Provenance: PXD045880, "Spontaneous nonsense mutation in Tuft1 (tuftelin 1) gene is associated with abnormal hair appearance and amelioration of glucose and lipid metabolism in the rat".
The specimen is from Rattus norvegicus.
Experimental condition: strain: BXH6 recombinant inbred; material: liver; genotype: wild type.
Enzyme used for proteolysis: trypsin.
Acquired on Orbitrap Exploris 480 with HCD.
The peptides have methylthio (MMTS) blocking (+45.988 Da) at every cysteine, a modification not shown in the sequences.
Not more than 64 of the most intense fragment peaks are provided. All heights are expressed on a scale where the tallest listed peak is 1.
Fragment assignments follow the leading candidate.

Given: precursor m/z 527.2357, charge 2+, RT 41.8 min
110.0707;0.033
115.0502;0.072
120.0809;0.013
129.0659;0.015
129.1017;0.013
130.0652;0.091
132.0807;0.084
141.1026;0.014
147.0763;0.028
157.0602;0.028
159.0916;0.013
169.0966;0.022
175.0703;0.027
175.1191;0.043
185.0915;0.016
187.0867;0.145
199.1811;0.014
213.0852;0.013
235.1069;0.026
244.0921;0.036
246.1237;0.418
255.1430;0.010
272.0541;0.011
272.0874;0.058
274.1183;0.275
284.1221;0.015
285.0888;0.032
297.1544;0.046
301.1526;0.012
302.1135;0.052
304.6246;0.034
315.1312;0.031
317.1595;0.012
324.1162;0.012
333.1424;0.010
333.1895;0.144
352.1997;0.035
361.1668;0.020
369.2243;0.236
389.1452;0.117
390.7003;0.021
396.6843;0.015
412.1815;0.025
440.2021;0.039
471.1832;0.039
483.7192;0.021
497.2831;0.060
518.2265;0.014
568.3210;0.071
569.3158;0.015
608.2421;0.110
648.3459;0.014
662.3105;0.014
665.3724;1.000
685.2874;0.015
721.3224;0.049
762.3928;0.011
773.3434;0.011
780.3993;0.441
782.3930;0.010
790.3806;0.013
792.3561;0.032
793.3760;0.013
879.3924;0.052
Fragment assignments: y1 (175.1191) | y2 (324.1162) | y3 (471.1832) | y4 (608.2421) | y4^2 (304.6246) | y5 (721.3224) | y5^2 (361.1668) | y6 (792.3561) | y6^2 (396.6843) | y7 (879.3924) | y7^2 (440.2021) | y8^2 (483.7192) | b2 (175.0703) | b4 (333.1424) | b2-18 (157.0602) | b3-18 (244.0921) | b4-18 (315.1312) | a2 (147.0763) | precursor-18^2 (518.2265) | immonium H (110.0707) | immonium F (120.0809)
Hits:
1. SSSALHFCR	0.99
Formula: C43H68N14O13S2; Theoretical neutral mass: 1052.4532 Da; Mass error: +3.5 ppm; Explained intensity: 15%; Cleavages seen: 8 of 8; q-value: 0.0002; From protein: Metabolism of cobalamin associated B (Mmab, A0ABK0L5G5)